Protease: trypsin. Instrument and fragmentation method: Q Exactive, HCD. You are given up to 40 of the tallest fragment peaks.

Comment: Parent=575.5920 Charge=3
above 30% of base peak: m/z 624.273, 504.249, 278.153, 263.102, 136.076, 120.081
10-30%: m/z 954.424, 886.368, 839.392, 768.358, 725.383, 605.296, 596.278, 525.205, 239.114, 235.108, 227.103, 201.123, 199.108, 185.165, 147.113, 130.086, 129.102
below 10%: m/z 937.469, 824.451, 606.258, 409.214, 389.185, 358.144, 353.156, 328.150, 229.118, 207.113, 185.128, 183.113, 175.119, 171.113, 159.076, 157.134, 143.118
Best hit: THNDGVFDAYTPEMK
Probability correct: 99%
Competing matches: none
Calculated mass: 1723.7512 Da
Precursor error: +1.7 ppm
Matched intensity: 84%
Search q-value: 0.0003
Observed mass: 1723.754 Da
Assignments: 147.11 [y1], 278.15 [y2], 504.25 [y4], 605.30 [y5], 768.36 [y6], 839.39 [y7], 954.42 [y8], 239.11 [b2], 353.16 [b3], 525.21 [b5], 624.27 [b6], 886.37 [b8], 129.10 [y1-H2O], 130.09 [y1-NH3], 389.19 [y3-H2O], 606.26 [b6-H2O], 596.28 [a6], 171.11 [int TP-CO], 199.11 [int TP], 207.11 [int AY-CO], 227.10 [int PE], 235.11 [int AY], 263.10 [int FD], 328.15 [int TPE], 358.14 [int PEM], 120.08 [Imm-F], 136.08 [Imm-Y]